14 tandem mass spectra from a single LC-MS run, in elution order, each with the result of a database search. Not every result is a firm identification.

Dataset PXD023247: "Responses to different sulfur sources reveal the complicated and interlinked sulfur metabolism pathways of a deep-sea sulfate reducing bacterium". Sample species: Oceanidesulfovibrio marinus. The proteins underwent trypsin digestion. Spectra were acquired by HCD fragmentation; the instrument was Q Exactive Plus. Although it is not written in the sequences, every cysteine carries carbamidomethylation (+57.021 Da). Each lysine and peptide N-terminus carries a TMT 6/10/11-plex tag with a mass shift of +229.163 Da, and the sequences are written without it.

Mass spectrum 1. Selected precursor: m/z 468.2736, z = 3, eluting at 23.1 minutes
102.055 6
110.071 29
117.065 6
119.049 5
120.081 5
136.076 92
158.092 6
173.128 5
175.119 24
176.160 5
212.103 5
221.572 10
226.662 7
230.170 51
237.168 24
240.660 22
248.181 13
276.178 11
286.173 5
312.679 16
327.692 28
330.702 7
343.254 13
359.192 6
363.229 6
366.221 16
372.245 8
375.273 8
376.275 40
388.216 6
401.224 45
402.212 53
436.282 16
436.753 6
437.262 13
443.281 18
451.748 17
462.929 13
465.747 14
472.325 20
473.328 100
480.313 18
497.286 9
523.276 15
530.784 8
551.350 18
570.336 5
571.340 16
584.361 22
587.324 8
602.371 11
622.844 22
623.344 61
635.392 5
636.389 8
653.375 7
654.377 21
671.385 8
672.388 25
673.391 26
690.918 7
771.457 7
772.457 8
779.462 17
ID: LHAIDEPK plus a sodium ion in place of a proton (+21.982 Da), site not determined [0.90]
Assignments: {"y1 +K": 376.275, "y2 +P": 473.328, "y2++": 237.168, "y3++ +E[Cation:Na]": 312.679, "y7++": 530.784, "b1 +L": 343.254, "b2 +H": 480.313, "b2++": 240.660, "b3 +A": 551.350, "b3++": 276.178, "b5 +ID": 779.462, "b6++ +E[Cation:Na]": 465.747, "H immonium": 110.071, "cleaved tag": 230.170}

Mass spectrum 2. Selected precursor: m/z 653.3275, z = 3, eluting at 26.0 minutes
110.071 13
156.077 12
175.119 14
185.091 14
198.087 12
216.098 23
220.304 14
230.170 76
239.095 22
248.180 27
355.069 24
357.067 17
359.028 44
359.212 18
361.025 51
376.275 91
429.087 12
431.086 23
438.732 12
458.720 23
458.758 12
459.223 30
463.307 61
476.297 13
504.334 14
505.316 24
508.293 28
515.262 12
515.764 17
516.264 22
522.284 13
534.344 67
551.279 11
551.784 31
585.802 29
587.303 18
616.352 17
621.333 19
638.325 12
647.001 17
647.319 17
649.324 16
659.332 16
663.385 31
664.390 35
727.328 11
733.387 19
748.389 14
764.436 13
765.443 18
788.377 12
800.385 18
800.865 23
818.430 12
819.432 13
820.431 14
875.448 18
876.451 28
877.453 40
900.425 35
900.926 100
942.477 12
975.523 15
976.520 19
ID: EYHEQLAAMEEK and a sodium ion in place of a proton (+21.982 Da), position not fixed by the fragments [0.90]
Assignments: {"y1 +K": 376.275, "y2 +E": 505.316, "y8++": 585.802, "y11++ +YHE": 800.385, "b1 +E": 359.212, "b3 +YH": 659.332, "b4 +E": 788.377, "b5++ +Q": 458.720, "b6++ +L": 515.262, "b10++": 727.328, "y3-H2O": 638.325, "parent-H2O+++": 647.319, "H immonium": 110.071, "cleaved tag": 230.170}

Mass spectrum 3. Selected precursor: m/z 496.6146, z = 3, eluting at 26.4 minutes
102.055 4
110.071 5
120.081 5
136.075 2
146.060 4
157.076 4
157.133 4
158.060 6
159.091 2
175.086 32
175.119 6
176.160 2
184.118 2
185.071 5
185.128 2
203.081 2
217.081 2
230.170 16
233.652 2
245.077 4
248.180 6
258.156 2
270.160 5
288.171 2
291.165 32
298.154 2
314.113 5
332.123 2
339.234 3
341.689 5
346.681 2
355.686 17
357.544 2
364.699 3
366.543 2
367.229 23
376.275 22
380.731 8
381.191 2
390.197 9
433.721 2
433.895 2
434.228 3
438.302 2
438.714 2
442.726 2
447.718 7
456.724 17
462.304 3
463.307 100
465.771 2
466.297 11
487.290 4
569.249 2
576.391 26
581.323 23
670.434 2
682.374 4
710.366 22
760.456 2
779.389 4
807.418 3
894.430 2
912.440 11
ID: HVDEW[Oxidation]ISK [0.90]
Formula: C62[13C]8H108N14[15N]2O19 | Calculated monoisotopic mass: 1486.8186 Da | Error: +2.3 ppm | Matched intensity: 72%
Assignments: {"y1 +K": 376.275, "y2 +S": 463.307, "y3 +I": 576.391, "b1 +H": 367.229, "b1++": 184.118, "b2 +V": 466.297, "b2++": 233.652, "b3 +D": 581.323, "b3++": 291.165, "b4 +E": 710.366, "b4++": 355.686, "b5 +W[Oxidation]": 912.440, "b5++": 456.724, "y4-H2O": 760.456, "y4-H2O++": 380.731, "b4-H2O++": 346.681, "b5-H2O": 894.430, "b5-H2O++": 447.718, "a1": 339.234, "a2": 438.302, "a4": 682.374, "DE-CO internal": 217.081, "DE internal": 245.077, "EW[Oxidation]-H2O internal": 314.113, "EW[Oxidation] internal": 332.123, "E immonium": 102.055, "H immonium": 110.071, "W immonium": 159.091, "cleaved tag": 230.170}

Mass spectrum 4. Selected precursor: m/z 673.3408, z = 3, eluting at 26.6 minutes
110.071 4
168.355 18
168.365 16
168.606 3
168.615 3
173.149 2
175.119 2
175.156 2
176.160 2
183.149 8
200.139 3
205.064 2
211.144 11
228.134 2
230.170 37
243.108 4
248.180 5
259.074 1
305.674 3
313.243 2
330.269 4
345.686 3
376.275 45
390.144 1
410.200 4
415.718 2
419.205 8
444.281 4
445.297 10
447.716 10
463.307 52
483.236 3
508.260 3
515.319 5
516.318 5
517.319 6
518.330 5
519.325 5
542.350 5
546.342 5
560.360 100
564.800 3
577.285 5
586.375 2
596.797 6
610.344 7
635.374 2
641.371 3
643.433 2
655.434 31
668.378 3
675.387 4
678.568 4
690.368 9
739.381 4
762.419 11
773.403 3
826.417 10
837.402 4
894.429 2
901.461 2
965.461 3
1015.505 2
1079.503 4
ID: MAEIM[Dioxidation]GANISEM[Oxidation]SK [0.45] / M[Dioxidation]AEIMGANISEM[Oxidation]SK [0.45]
Assignments (best match): {"y1 +K": 376.275, "y2 +S": 463.307, "y3 +M[Oxidation]": 610.344, "y3++": 305.674, "y4 +E": 739.381, "y5 +S": 826.417, "b5": 837.402, "b6 +G": 894.429, "b7 +A": 965.461, "b8 +N": 1079.503, "y2-H2O": 445.297, "y3-CH4SO": 546.342, "y4-CH4SO": 675.387, "y5-CH4SO": 762.419, "GAN internal": 243.108, "cleaved tag": 230.170}

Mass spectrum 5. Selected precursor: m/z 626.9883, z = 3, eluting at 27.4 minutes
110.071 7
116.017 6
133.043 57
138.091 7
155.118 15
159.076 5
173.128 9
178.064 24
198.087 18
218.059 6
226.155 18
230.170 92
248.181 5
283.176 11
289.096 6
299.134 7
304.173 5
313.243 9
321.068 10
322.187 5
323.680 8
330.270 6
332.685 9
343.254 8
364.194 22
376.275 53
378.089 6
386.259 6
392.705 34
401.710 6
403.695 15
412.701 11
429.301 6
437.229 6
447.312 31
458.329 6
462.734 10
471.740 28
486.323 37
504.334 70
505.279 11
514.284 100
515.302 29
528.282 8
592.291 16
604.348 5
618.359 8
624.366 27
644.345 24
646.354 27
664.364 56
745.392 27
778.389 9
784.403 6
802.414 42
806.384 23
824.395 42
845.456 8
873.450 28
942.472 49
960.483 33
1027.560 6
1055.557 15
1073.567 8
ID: none found

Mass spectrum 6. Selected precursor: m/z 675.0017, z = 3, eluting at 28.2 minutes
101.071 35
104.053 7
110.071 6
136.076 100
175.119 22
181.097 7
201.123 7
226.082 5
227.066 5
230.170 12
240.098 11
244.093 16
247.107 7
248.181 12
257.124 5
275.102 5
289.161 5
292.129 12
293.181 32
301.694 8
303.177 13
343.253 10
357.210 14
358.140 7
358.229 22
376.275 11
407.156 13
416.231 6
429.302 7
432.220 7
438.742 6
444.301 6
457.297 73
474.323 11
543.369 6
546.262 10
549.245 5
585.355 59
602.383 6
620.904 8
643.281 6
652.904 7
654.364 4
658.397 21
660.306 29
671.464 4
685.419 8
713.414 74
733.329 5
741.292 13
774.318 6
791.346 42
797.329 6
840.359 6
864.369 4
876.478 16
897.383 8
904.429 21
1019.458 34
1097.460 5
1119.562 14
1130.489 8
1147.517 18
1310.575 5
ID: GAVQQYQDIMNNQ[Deamidated]QR [0.90] / GAVQQYQDIMNNQQ[Deamidated]R [0.05] / GAVQQYQDIMNN[Deamidated]QQR [0.05]
Formula: C81[13C]4H136N25[15N]O29S | Calculated monoisotopic mass: 2021.9792 Da | Error: +2.0 ppm | Matched intensity: 71%
Assignments (best match): {"y1 +R": 175.119, "y2 +Q": 303.177, "y3 +Q[Deamidated]": 432.220, "y4 +N": 546.262, "y5 +N": 660.306, "y6 +M": 791.346, "y7 +I": 904.429, "y8 +D": 1019.458, "y9 +Q": 1147.517, "y10 +Y": 1310.575, "b2 +GA": 358.229, "b3 +V": 457.297, "b4 +Q": 585.355, "b5 +Q": 713.414, "b6 +Y": 876.478, "b8 +QD": 1119.562, "y5-NH3": 643.281, "y6-NH3": 774.318, "y9-NH3": 1130.489, "a3": 429.302, "a5": 685.419, "QD internal": 244.093, "QQ internal": 257.124, "QY internal": 292.129, "YQD internal": 407.156, "Q immonium": 101.071, "M immonium": 104.053, "Y immonium": 136.076, "cleaved tag": 230.170}

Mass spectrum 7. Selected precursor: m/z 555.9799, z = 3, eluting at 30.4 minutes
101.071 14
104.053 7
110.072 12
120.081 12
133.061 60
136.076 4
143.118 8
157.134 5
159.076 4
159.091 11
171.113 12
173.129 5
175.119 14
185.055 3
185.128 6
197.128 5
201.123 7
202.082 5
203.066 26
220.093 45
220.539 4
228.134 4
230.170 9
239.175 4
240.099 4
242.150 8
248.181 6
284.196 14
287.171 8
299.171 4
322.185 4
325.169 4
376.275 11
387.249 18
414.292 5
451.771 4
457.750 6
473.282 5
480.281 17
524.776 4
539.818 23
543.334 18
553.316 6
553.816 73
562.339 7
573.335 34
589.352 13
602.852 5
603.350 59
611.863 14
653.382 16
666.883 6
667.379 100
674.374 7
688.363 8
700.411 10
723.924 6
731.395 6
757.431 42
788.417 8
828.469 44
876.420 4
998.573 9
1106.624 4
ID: AKDEGFVQISN [0.99]
Formula: C68[13C]8H122N16[15N]2O23 | Calculated monoisotopic mass: 1664.9139 Da | Error: +2.4 ppm | Matched intensity: 51% | Termini: one end was not made by the enzyme
Assignments: {"y1 +N": 133.061, "y2 +S": 220.093, "b3++ +AKD": 387.249, "b4++ +E": 451.771, "b5++ +G": 480.281, "b6 +F": 1106.624, "b6++": 553.816, "b7++ +V": 603.350, "b8++ +Q": 667.379, "b9++ +I": 723.924, "y2-H2O": 202.082, "y2-NH3": 203.066, "IS-CO internal": 173.129, "IS internal": 201.123, "VQ internal": 228.134, "QI internal": 242.150, "Q immonium": 101.071, "F immonium": 120.081, "cleaved tag": 230.170}

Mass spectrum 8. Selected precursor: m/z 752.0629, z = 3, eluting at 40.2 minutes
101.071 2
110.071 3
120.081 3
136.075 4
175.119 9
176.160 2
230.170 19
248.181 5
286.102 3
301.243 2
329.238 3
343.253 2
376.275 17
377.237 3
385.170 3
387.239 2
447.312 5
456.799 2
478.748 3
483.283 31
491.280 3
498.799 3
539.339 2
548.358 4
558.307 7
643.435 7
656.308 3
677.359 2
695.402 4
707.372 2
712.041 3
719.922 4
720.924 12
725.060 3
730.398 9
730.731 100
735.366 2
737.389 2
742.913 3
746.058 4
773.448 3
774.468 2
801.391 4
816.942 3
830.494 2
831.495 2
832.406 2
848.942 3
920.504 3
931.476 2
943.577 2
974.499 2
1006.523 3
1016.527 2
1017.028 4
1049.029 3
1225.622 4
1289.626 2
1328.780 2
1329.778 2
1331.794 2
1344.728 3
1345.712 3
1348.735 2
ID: VNDQDM[Oxidation]ILDIGPQTAK plus a sodium ion in place of a proton (+21.982 Da), site not determined [0.90]
Assignments: {"y1 +K": 376.275, "y2 +A": 447.312, "y3 +T": 548.358, "y5++ +PQ": 387.239, "y6 +G": 830.494, "y7 +I": 943.577, "y13++": 848.942, "b1 +V": 329.238, "b3 +ND": 558.307, "b5 +QD": 801.391, "y13-CH4SO++": 816.942, "a1": 301.243, "parent-CH4SO+++": 730.731, "parent-H2O+++": 746.058, "Q immonium": 101.071, "cleaved tag": 230.170}

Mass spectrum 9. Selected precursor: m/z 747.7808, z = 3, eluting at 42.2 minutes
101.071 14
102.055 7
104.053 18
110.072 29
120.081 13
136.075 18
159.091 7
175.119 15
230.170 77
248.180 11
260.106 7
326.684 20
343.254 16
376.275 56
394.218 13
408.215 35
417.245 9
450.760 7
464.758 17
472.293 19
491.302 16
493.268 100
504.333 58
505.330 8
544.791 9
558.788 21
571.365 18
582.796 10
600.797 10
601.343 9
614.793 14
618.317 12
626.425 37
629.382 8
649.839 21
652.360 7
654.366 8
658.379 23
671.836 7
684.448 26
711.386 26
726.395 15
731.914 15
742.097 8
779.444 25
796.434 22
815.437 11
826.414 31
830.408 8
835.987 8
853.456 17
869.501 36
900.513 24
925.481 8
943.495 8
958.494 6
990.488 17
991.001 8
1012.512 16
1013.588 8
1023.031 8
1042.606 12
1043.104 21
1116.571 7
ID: LEVIPIKPCNN[Deamidated]QK [0.85] / LEVIPIKPCN[Deamidated]NQK [0.10]
Formula: C92[13C]12H176N21[15N]3O27S | Calculated monoisotopic mass: 2240.3171 Da | Error: +1.5 ppm | Matched intensity: 35%
Assignments (best match): {"y1 +K": 376.275, "y2 +Q": 504.333, "y6": 990.488, "y9++ +PIK": 779.444, "y10++ +I": 835.987, "b1 +L": 343.254, "b2 +E": 472.293, "b3 +V": 571.365, "b4 +I": 684.448, "b7++ +PIK": 626.425, "b11++": 869.501, "parent-NH3+++": 742.097, "Q immonium": 101.071, "E immonium": 102.055, "cleaved tag": 230.170}

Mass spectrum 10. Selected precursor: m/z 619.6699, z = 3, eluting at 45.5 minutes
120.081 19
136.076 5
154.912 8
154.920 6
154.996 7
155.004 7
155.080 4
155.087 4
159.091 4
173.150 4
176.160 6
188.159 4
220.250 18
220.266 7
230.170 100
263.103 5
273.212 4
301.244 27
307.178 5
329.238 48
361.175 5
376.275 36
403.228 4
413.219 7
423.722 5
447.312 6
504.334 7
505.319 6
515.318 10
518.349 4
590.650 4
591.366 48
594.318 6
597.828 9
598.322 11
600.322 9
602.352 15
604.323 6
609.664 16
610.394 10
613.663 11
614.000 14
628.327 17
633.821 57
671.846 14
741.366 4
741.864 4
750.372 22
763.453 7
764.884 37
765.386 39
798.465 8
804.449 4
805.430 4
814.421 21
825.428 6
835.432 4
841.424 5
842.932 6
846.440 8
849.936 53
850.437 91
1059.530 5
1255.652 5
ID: VWSPVFSPDSQK plus a sodium ion in place of a proton (+21.982 Da), site not determined [0.90]
Assignments: {"y1 +K": 376.275, "y2 +Q": 504.334, "y3 +S": 591.366, "y5 +PD[Cation:Na]": 825.428, "y5++": 413.219, "y7 +FS": 1059.530, "y9 +PV": 1255.652, "y9++": 628.327, "y10++ +S": 671.846, "y11++ +W": 764.884, "b1 +V": 329.238, "b2 +W": 515.318, "b3 +S": 602.352, "b5 +PV": 798.465, "a1": 301.244, "parent-H2O+++": 613.663, "parent-NH3+++": 614.000, "F immonium": 120.081, "W immonium": 159.091, "cleaved tag": 230.170, "y11++ iso1": 765.386}

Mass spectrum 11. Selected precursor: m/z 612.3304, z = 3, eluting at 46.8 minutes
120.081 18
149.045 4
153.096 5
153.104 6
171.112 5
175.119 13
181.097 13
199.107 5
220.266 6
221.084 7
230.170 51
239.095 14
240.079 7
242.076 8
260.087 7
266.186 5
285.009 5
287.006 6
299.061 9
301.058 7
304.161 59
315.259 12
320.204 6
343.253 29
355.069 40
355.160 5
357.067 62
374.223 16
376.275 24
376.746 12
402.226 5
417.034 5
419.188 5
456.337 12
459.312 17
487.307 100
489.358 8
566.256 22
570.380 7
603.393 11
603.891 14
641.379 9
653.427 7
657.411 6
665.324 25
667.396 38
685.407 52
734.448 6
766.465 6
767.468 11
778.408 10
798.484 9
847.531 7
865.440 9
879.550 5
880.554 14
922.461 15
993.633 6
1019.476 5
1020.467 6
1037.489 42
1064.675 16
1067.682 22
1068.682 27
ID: SGIPTIN[Deamidated]GSLVFDER [0.90]
Formula: C78[13C]4H132N19[15N]O27 | Calculated monoisotopic mass: 1833.9675 Da | Error: +1.0 ppm | Matched intensity: 54%
Assignments: {"y1 +R": 175.119, "y2 +E": 304.161, "y3 +D": 419.188, "y4 +F": 566.256, "y5 +V": 665.324, "y6 +L": 778.408, "y7 +S": 865.440, "y8 +G": 922.461, "y9 +N[Deamidated]": 1037.489, "b2 +SG": 374.223, "b3 +I": 487.307, "b5 +PT": 685.407, "b6 +I": 798.484, "y9-H2O": 1019.476, "y9-NH3": 1020.467, "b5-H2O": 667.396, "a3": 459.312, "a5": 657.411, "GI internal": 171.112, "PT-H2O internal": 181.097, "PT internal": 199.107, "N[Deamidated]GS-H2O internal": 242.076, "N[Deamidated]GS internal": 260.087, "F immonium": 120.081, "cleaved tag": 230.170}

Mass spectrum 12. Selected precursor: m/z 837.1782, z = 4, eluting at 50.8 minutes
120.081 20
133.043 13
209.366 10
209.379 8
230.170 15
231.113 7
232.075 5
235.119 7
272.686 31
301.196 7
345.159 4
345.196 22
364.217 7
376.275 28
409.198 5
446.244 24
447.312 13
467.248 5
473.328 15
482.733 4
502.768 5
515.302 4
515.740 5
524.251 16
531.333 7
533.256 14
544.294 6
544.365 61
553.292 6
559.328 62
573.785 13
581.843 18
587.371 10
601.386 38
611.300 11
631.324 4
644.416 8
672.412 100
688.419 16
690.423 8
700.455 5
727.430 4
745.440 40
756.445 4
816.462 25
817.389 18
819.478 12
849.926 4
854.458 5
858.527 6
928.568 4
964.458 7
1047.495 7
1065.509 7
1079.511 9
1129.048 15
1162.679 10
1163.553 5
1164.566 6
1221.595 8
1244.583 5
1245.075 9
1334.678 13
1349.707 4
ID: TDANGEFTVGIPHAGWW[Dioxidation]GVCALGSGPAK [0.40] / TDANGEFTVGIPHAGW[Dioxidation]WGVCALGSGPAK [0.40] / anything else [0.20]
Assignments (best match): {"y1 +K": 376.275, "y2 +A": 447.312, "y3 +P": 544.365, "y3++": 272.686, "y4 +G": 601.386, "y4++": 301.196, "y5 +S": 688.419, "y6 +G": 745.440, "y7 +L": 858.527, "b2 +TD": 446.244, "b4 +AN": 631.324, "b6 +GE": 817.389, "b7 +F": 964.458, "b8 +T": 1065.509, "b9 +V": 1164.566, "b10 +G": 1221.595, "b11 +I": 1334.678, "b18++": 1079.511, "b19++ +V": 1129.048, "b21++ +CA": 1244.583, "y6-H2O": 727.430, "y6-H2O++": 364.217, "b8-H2O": 1047.495, "CA internal": 232.075, "PH internal": 235.119, "CAL internal": 345.159, "F immonium": 120.081, "C(cam) immonium": 133.043, "cleaved tag": 230.170, "b21++ iso1": 1245.075}

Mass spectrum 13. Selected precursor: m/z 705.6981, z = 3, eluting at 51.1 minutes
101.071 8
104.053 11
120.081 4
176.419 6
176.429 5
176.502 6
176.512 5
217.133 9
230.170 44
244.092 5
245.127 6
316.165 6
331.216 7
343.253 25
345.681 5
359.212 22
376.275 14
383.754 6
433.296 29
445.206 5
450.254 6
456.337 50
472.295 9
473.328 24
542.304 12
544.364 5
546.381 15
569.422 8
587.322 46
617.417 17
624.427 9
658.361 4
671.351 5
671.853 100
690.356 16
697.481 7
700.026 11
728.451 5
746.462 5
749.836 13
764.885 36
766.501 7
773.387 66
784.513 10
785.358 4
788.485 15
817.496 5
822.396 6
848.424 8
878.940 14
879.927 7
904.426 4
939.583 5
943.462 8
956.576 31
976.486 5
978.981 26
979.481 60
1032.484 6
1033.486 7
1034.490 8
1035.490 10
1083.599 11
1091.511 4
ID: no confident match

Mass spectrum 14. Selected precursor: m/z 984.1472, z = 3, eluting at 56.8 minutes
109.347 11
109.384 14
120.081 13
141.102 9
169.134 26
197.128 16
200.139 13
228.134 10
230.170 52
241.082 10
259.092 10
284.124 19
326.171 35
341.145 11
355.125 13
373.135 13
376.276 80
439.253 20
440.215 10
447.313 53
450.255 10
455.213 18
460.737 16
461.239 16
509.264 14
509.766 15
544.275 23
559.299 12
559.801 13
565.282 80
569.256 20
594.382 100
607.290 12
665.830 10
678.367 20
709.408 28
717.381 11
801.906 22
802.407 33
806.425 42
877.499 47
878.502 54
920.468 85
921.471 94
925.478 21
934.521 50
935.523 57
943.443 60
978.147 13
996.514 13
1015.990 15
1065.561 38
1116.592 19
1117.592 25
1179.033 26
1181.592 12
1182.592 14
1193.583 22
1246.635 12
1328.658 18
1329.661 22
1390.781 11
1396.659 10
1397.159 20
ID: GYDLQNPVEENIFDMGPADFAK and a sodium ion in place of a proton (+21.982 Da), position not fixed by the fragments [0.90]
Assignments: {"y1 +K": 376.276, "y2 +A": 447.313, "y3 +F": 594.382, "y4 +D": 709.408, "y6 +PA": 877.499, "y6++": 439.253, "y7 +G": 934.521, "y8 +M": 1065.561, "y16++": 1015.990, "y19++ +LQN": 1193.583, "b2 +GY": 450.255, "b3 +D": 565.282, "b4 +L": 678.367, "b5 +Q": 806.425, "b6 +N": 920.468, "b8 +PV": 1116.592, "b10 +EE[Cation:Na]": 1396.659, "parent-H2O+++": 978.147, "PV-CO internal": 169.134, "PV internal": 197.128, "NI-CO internal": 200.139, "NI internal": 228.134, "PAD internal": 284.124, "PVE internal": 326.171, "GPAD internal": 341.145, "NPVE internal": 440.215, "F immonium": 120.081, "cleaved tag": 230.170, "b6 iso1": 921.471, "y7 iso1": 935.523, "b8 iso1": 1117.592}